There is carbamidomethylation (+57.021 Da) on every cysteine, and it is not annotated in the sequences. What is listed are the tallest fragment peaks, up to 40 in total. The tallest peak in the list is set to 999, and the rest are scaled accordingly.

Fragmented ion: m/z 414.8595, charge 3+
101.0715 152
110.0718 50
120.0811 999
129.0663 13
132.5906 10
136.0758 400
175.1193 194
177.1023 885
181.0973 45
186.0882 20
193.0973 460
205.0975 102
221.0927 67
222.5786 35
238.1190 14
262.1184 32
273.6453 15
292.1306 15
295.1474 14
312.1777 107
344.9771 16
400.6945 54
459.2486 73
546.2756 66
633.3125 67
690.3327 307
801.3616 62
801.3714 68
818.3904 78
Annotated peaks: 101.0715 (immonium Q), 110.0718 (immonium H), 120.0811 (immonium F), 136.0758 (immonium Y), 175.1193 (y1+), 177.1023 (a2+), 186.0882 (QG internal), 193.0973 (GY-CO internal), 205.0975 (b2+), 221.0927 (GY internal), 262.1184 (b3+), 273.6453 (y4++), 292.1306 (YQ internal), 295.1474 (y2-NH3+), 312.1777 (y2+), 400.6945 (y7-H2O++), 459.2486 (y3+), 546.2756 (y4+), 633.3125 (y5+), 690.3327 (y6+), 801.3616 (y7-NH3+), 818.3904 (y7+)
Possible sequences:
- GFGYQGSSFHR, 99%
PTMs: none
Formula: C56H75N17O16
Calculated monoisotopic mass: 1241.5578 Da
Mass error: -0.9 ppm
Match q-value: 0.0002
Protein match: Peptidyl-prolyl cis-trans isomerase (BJF96_g9547, A0A2J8BQY5)
Position in protein: 59-69
Order taken from the database: G1-F2

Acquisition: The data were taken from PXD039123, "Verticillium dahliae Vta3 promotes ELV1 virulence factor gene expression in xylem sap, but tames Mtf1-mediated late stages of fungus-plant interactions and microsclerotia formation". Source species: Verticillium dahliae JR2. The sample: strain: JR2; material: mycelium; medium: potato dextrose medium; time: 5 days growth; extract: GFP-Trap pull-down eluate. Digestion was done with trypsin. Measurements were performed with Q Exactive HF as the instrument. Charge deconvolution was applied to those fragments whose charge was readable.